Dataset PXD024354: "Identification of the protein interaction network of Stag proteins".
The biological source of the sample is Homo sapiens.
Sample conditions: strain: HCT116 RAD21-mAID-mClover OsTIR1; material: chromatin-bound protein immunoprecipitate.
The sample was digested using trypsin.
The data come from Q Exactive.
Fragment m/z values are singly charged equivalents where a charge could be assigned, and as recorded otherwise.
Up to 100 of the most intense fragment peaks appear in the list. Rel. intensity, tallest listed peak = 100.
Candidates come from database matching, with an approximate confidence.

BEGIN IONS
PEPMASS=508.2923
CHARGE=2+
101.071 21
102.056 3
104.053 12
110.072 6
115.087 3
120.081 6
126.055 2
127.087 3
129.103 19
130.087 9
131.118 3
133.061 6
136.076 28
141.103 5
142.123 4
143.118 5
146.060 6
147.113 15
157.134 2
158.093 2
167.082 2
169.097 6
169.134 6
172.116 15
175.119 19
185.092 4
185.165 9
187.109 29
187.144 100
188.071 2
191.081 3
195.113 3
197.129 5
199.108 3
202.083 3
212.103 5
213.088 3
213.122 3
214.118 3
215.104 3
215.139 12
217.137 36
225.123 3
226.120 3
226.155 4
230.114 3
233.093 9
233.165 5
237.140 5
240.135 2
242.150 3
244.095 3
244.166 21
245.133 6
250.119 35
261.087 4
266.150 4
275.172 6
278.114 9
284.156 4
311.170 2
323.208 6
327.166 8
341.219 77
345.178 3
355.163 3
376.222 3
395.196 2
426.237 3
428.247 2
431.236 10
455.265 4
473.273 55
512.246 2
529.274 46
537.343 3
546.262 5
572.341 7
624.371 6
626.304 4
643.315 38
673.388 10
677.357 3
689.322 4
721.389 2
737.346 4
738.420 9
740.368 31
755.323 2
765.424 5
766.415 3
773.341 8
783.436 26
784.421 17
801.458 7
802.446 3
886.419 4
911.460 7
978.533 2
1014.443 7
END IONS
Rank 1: TIQTVPTGAK (99%)
Chemical formula: C44H78N12O15
Theoretical neutral mass: 1014.5710 Da
Bonds covered: 7 of 9
Organism: Homo sapiens
Assignments: {"187.144": "a2", "473.273": "y5", "783.436": "y8-H2O", "101.071": "imm Q", "129.103": "y1-H2O", "784.421": "y8-NH3", "147.113": "y1", "215.139": "b2", "673.388": "y7", "130.087": "y1-NH3", "327.166": "internal PTGA", "572.341": "y6", "275.172": "y3", "197.129": "b2-H2O", "212.103": "internal TGA-H2O", "237.140": "y5++", "455.265": "y5-H2O", "376.222": "y4", "230.114": "internal TGA", "426.237": "b4-H2O"}